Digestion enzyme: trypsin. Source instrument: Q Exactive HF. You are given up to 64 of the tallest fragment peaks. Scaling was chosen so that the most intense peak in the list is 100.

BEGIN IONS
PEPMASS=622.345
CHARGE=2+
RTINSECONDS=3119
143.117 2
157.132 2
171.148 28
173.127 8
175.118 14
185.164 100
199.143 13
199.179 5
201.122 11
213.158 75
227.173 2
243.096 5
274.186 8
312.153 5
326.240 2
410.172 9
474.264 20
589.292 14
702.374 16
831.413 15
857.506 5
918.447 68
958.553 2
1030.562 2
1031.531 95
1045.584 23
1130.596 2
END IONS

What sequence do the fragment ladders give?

The precursor is at m/z 622.345, its charge is 2+, and its neutral mass is 1242.675 Da.

In the y series, reading runs from the C-terminus and begins at water plus a proton (19.018):
y1 175.118: +156.100 = R
y2 274.186: +99.068 = V
y4 474.264: +200.078 = a gap consistent with A + E
y5 589.292: +115.028 = D
y6 702.374: +113.082 = L/I
y7 831.413: +129.039 = E
y8 918.447: +87.034 = S
y9 1031.531: +113.084 = L/I
y10 1130.596: +99.065 = V
Mass difference, last y ion to MH+: 113.09 = L/I

b series from the N-terminal end, starting value H+ (1.007):
b2 213.158: +212.151 = a gap consistent with L/I + V
b3 326.240: +113.082 = L/I

These singly charged ions give only part of the sequence: LVLSELD<gap 200.078>VR. L is written for L/I.

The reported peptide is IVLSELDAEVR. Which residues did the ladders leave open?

200.078 Da is AE, whose residues add up to 200.080.
Peptide mass: 1242.682 Da (calculated).

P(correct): 99%
Assignments: 185.16: a2, 1031.53: y9, 213.16: b2, 918.45: y8, 474.26: y4, 702.37: y6, 831.41: y7, 175.12: y1, 589.29: y5, 201.12: internal-LS, 274.19: y2, 173.13: internal-LS-CO, 1130.60: y10, 326.24: b3